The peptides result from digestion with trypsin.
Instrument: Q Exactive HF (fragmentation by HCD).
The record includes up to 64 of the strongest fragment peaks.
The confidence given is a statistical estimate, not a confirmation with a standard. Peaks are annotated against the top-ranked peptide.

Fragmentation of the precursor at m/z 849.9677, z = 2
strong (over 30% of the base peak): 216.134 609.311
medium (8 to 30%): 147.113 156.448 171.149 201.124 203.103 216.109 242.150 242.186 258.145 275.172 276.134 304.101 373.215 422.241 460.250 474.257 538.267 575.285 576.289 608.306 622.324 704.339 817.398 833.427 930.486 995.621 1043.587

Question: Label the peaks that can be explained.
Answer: 147.113 (y(1)+ +K), 460.250 (y(4)+ +QNA), 575.285 (y(5)+ +D), 817.398 (y(7)+ +LE), 930.486 (y(8)+ +L), 1043.587 (y(9)+ +L), 242.186 (b(2)+ +KL), 995.621 (b(9)+), 201.124 (y(2)-NH3+)

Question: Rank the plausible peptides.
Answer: KLGEDLLLLEDQNAK (very strong, 99%)

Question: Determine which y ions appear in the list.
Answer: y1, y4, y5, y7, y8 and y9.